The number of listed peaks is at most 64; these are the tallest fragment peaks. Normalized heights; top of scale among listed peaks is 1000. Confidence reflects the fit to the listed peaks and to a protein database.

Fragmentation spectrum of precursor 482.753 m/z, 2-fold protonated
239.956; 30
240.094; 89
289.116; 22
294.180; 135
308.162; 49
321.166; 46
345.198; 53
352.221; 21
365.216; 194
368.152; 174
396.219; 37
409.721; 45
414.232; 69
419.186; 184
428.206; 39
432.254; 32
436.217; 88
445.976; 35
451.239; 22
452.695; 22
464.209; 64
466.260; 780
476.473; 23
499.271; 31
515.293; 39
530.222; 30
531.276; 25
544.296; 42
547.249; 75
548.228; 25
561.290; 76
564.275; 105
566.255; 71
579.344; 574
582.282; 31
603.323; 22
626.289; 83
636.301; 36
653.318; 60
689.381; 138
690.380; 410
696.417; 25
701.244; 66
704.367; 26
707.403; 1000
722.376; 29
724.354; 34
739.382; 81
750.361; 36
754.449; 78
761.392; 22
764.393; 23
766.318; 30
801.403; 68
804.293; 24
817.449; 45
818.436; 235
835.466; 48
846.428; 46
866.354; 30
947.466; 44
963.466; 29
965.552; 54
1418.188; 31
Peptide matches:
- EQQLTAFK | secure
Monoisotopic mass: 963.5025 Da
Intensity explained: 66%
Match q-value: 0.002
Source protein: Adenosylhomocysteinase (PDIGIT_LOCUS579, A0A9W4XDB4)
Species: Periconia digitata
Neutral mass: 963.491 Da
Annotated peaks:
239.956; 30 <n/a>
240.094; 89 <b2-H2O>
289.116; 22 <n/a>
294.180; 135 <y2>
308.162; 49 <n/a>
321.166; 46 <n/a>
345.198; 53 <y6-H2O++>
352.221; 21 <n/a>
365.216; 194 <y3>
368.152; 174 <b3-H2O>
396.219; 37 <n/a>
409.721; 45 <y7-NH3++>
414.232; 69 <internal QLTA>
419.186; 184 <n/a>
428.206; 39 <n/a>
432.254; 32 <n/a>
436.217; 88 <n/a>
445.976; 35 <n/a>
451.239; 22 <n/a>
452.695; 22 <n/a>
464.209; 64 <n/a>
466.260; 780 <y4>
476.473; 23 <n/a>
499.271; 31 <n/a>
515.293; 39 <n/a>
530.222; 30 <n/a>
531.276; 25 <n/a>
544.296; 42 <n/a>
547.249; 75 <n/a>
548.228; 25 <n/a>
561.290; 76 <n/a>
564.275; 105 <n/a>
566.255; 71 <n/a>
579.344; 574 <y5>
582.282; 31 <b5-H2O>
603.323; 22 <n/a>
626.289; 83 <n/a>
636.301; 36 <n/a>
653.318; 60 <b6-H2O>
689.381; 138 <y6-H2O>
690.380; 410 <y6-NH3>
696.417; 25 <n/a>
701.244; 66 <n/a>
704.367; 26 <n/a>
707.403; 1000 <y6>
722.376; 29 <n/a>
724.354; 34 <n/a>
739.382; 81 <n/a>
750.361; 36 <n/a>
754.449; 78 <n/a>
761.392; 22 <n/a>
764.393; 23 <n/a>
766.318; 30 <n/a>
801.403; 68 <n/a>
804.293; 24 <n/a>
817.449; 45 <y7-H2O>
818.436; 235 <y7-NH3>
835.466; 48 <y7>
846.428; 46 <n/a>
866.354; 30 <n/a>
947.466; 44 <n/a>
963.466; 29 <n/a>
965.552; 54 <n/a>
1418.188; 31 <n/a>

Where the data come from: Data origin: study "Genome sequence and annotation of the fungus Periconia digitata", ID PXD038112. The biological source of the sample is Periconia digitata. The sample: strain: Y3 (CNCM I-4278); material: mycelium. Proteolysis: trypsin. Spectra from timsTOF Pro.